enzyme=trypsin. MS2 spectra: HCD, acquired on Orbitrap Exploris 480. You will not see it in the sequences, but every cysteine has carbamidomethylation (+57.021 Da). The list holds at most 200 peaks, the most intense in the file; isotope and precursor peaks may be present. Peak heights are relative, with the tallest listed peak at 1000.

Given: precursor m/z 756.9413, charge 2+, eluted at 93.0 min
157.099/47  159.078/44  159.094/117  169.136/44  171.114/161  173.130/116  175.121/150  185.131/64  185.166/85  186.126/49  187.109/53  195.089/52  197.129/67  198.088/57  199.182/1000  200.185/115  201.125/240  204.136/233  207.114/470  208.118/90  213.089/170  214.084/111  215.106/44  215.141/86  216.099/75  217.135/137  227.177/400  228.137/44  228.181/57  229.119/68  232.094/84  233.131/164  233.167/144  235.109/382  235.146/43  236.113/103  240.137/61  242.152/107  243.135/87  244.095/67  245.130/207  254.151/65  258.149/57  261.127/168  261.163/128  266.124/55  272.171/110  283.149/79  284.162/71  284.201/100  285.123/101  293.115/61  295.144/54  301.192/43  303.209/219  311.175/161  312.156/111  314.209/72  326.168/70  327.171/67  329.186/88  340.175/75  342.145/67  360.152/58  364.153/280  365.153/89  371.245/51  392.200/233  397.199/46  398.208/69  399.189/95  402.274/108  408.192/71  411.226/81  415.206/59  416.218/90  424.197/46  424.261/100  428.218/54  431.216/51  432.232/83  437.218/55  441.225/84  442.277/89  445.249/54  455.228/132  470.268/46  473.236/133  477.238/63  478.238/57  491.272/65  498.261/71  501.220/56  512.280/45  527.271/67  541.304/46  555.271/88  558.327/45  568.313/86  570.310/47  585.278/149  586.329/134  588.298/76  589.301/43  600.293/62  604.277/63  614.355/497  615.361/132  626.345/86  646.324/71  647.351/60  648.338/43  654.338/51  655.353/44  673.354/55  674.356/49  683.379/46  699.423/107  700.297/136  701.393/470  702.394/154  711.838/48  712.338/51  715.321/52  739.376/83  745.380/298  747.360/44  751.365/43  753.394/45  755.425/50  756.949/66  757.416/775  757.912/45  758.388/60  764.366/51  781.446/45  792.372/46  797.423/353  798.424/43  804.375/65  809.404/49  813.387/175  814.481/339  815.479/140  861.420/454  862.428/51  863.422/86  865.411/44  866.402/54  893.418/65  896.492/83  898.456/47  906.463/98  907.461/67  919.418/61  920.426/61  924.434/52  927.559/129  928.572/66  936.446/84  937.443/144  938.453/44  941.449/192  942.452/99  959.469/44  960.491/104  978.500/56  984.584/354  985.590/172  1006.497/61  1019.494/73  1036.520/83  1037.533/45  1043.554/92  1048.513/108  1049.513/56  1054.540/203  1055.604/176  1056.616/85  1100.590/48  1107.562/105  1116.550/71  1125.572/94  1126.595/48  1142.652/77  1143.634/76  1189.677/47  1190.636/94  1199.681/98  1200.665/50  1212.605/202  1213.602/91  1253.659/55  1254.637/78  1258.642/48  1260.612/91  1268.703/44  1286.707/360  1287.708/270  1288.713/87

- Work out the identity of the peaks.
  204.136 y2, 303.209 y3, 402.274 y4, 614.355 y6, 701.393 y7, 814.481 y8, 927.559 y9, 984.584 y10, 1055.604 y11, 1142.652 y12, 1199.681 y13, 1286.707 y14, 227.177 b2, 314.209 b3, 586.329 b7, 699.423 b8, 186.126 y2-H2O, 187.109 y2-NH3, 683.379 y7-H2O, 1268.703 y14-H2O, 568.313 b7-H2O, 199.182 a2, 558.327 a7, 198.088 int GSA-H2O, 214.084 int SGS-H2O, 216.099 int GSA, 232.094 int SGS, 240.137 int ISG-H2O, 242.152 int AGL, 258.149 int ISG, 284.201 int GLL, 312.156 int PDV, 329.186 int SAGL, 399.189 int SPDV, 411.226 int PDVV, 200.185 a2 M+1, 228.181 b2 M+1, 615.361 y6 M+1, 702.394 y7 M+1, 815.479 y8 M+1, 985.590 y10 M+1, 1056.616 y11 M+1, 1287.708 y14 M+1, 1288.713 y14 M+2

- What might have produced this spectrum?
  LISGSAGLLSPDVVGK - very high

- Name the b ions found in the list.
  b2, b3, b7 and b8.

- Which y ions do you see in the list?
  y2, y3, y4, y6, y7, y8, y9, y10, y11, y12, y13 and y14.

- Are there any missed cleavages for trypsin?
  Zero missed sites.

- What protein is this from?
  3-dehydrosphinganine reductase (101742996, A0A8R2AUP7), residues 241 to 256.